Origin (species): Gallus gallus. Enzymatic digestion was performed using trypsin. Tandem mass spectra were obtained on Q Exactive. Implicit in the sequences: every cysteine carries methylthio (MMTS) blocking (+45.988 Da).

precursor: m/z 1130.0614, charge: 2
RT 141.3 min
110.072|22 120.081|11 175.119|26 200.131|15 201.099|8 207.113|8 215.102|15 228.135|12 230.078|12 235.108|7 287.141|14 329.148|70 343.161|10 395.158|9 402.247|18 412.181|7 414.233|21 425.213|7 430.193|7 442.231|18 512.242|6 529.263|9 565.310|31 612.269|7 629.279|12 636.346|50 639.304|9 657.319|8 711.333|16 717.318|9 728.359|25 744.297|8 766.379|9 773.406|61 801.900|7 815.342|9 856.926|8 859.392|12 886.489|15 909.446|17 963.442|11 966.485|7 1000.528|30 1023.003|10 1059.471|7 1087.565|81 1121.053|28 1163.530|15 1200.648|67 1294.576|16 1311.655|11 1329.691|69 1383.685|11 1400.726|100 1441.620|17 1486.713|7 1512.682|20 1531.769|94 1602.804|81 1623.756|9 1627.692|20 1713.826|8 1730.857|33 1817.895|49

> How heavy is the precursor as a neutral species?
First m/z − 1.00728, then × 2: 2258.108 Da.

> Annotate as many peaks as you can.
110.07 (immonium H); 175.12 (y1+); 207.11 (internal AY-CO); 215.10 (b2+); 228.14 (internal NL); 230.08 (internal DN); 235.11 (internal AY); 329.15 (b3+); 343.16 (internal DNL); 402.25 (y3+); 414.23 (a4+); 430.19 (internal DNLS); 442.23 (b4+); 512.24 (b5-NH3+); 529.26 (b5+); 565.31 (y4+); 636.35 (y5+); 639.30 (b6-H2O+); 657.32 (b6+); 711.33 (b7-NH3+); 728.36 (b7+); 766.38 (y13++); 773.41 (y6+); 801.90 (y14++); 856.93 (y15-H2O++); 859.39 (b8+); 886.49 (y7+); 909.45 (y16++); 1000.53 (y8+); 1023.00 (y18++); 1059.47 (b10+); 1087.57 (y9+); 1121.05 (prec-H2O++); 1200.65 (y10+); 1329.69 (y11+); 1383.69 (y12-NH3+); 1400.73 (y12+); 1486.71 (b14+); 1531.77 (y13+); 1602.80 (y14+); 1623.76 (b15+); 1713.83 (y15-NH3+); 1730.86 (y15+); 1817.90 (y16+)

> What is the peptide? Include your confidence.
VDNLSQAMAELSNLHAYNLR [very high]